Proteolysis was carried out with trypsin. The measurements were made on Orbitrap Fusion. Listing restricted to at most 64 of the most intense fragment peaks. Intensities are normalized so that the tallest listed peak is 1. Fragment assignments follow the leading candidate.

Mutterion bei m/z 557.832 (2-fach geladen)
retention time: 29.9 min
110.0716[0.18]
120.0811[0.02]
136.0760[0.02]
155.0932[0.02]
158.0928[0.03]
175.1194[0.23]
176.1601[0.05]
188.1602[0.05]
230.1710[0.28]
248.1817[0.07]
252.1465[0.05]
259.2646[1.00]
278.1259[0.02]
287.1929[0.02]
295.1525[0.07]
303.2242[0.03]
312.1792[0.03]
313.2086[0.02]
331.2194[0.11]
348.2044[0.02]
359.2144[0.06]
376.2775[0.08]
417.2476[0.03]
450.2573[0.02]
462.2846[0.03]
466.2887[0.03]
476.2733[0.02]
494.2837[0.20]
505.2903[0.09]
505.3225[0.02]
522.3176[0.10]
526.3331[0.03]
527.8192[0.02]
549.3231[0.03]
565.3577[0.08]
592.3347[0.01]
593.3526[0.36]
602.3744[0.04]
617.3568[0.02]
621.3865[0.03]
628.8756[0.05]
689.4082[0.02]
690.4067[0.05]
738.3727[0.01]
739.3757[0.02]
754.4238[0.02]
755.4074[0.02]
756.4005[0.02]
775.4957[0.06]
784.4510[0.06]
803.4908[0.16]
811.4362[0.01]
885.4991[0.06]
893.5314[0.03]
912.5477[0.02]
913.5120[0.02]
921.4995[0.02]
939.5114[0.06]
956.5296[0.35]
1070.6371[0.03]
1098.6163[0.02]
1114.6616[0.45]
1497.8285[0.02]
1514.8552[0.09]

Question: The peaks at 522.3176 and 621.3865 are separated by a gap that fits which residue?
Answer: It works out to 99.0689, which fits valine (V) (residue mass 99.0684).

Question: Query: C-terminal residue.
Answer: Arginine, written R.

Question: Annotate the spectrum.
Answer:
175.1194 y1
312.1792 y2
522.3176 y4
621.3865 y5
784.4510 y6
331.2194 b1
494.2837 b2
593.3526 b3
690.4067 b4
803.4908 b5
158.0928 y1-NH3
295.1525 y2-NH3
505.2903 y4-NH3
476.2733 b2-H2O
303.2242 a1
466.2887 a2
565.3577 a3
775.4957 a5
549.3231 precursor-NH3^2
1114.6616 precursor
348.2044 PLH internal
110.0716 immonium H
136.0760 immonium Y
230.1710 intact tag

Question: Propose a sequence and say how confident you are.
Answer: (tmt)-TYVPLHR (confident, 99%)

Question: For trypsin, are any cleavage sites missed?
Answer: Zero missed sites.